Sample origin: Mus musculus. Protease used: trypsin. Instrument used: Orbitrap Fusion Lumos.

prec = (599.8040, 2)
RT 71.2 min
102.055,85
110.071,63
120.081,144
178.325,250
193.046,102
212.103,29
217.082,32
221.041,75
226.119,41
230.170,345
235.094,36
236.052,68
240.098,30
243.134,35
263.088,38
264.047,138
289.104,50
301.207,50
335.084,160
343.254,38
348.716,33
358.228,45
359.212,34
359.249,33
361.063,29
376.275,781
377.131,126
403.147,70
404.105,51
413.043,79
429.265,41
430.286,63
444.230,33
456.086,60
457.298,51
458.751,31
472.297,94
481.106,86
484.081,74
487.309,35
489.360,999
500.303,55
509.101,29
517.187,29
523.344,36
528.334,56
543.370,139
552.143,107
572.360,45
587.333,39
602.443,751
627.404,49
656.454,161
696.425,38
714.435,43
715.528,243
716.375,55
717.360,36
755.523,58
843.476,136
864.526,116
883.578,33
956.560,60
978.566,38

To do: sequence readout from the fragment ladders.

Neutral mass 1197.593 Da (precursor m/z 599.8040, 2+).

Reading from the C-terminal end, the y series starts at water plus a proton (19.018):
y1 376.275: +357.257 = K(+229.16)
y2 489.360: +113.085 = L/I
y3 602.443: +113.083 = L/I
y4 715.528: +113.085 = L/I
y5 864.526: +148.998 = C(+45.99)
y6 978.566: +114.040 = N
Between the last y ion and the whole peptide (MH+): 220.03 = maybe A + C(+45.99); order not shown

b series, reading in from the N-terminus, initial value a proton (1.007):
b2 221.041: +220.034 = maybe A + C(+45.99); order not shown
b3 335.084: +114.043 = N
b4 484.081: +148.997 = C(+45.99)

Partial sequence: <220.034>NC(+45.99)LLLK(+229.16). L stands for leucine or isoleucine, which have the same mass.

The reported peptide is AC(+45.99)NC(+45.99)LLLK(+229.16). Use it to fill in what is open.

220.034 Da is AC(+45.99), whose residues add up to 220.034.
The peptide's calculated mass is 1197.595 Da.

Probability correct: 99%
Peak assignments:
489.36	y2
376.28	y1
602.44	y3
230.17	tag ion
715.53	y4
335.08	b3
264.05	internal C(+45.99)N
377.13	internal NC(+45.99)L
864.53	y5
193.05	a2
413.04	internal C(+45.99)NC(+45.99)
221.04	b2
484.08	b4
236.05	internal C(+45.99)N-CO
456.09	a4
263.09	internal C(+45.99)L
978.57	y6
235.09	internal C(+45.99)L-CO
359.25	y1-NH3